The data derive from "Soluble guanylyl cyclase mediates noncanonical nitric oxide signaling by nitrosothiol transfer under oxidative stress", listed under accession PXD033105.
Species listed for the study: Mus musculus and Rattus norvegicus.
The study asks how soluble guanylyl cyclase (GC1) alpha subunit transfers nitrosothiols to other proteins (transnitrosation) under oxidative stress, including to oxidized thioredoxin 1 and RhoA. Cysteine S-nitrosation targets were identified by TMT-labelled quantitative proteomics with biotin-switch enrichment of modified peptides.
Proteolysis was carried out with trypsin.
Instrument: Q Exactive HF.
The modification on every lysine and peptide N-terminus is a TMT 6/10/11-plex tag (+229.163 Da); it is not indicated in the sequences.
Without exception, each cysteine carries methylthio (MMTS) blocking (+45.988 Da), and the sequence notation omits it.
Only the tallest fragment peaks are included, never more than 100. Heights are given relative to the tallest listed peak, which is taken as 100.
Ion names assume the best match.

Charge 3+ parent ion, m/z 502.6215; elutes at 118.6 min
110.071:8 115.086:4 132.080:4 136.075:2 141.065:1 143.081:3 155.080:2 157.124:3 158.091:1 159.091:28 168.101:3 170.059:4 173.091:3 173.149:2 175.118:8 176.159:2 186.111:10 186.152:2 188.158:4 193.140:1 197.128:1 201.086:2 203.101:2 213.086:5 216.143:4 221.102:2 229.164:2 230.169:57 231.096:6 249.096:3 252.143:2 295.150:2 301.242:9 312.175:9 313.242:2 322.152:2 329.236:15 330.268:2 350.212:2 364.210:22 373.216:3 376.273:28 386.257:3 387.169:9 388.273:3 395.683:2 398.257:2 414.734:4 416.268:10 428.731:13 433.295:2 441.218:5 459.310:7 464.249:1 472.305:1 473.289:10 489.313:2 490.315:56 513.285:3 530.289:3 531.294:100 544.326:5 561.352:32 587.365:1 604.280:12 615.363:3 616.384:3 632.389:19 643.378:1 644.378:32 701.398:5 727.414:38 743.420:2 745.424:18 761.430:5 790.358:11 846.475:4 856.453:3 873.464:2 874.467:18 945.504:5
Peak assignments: 376.273 is y1, 490.315 is y2, 561.352 is y3, 632.389 is y4, 761.430 is y5, 329.236 is b1, 416.268 is b2, 531.294 is b3, 644.378 is b4, 745.424 is b5, 874.467 is b6, 945.504 is b7, 472.305 is y2-18, 473.289 is y2-17, 544.326 is y3-17, 615.363 is y4-17, 398.257 is b2-18, 513.285 is b3-18, 727.414 is b5-18, 856.453 is b6-18, 301.242 is a1, 388.273 is a2, 616.384 is a4, 846.475 is a6, 115.086 is internal AA-28, 143.081 is internal AA, 173.091 is internal Q[Deamidated]A-28, 201.086 is internal Q[Deamidated]A, 203.101 is internal TQ[Deamidated]-28, 213.086 is internal TQ[Deamidated]-18, 231.096 is internal TQ[Deamidated], 230.169 is whole tag
Putative peptide: VSDLTQ[Deamidated]AANK
Assignment confidence: 99%
Alternative assignments: none close
Calculated monoisotopic mass: 1504.8503 Da
Share of listed intensity explained: 69%
Measured neutral mass: 1504.843 Da
Residues the ladder does not order: none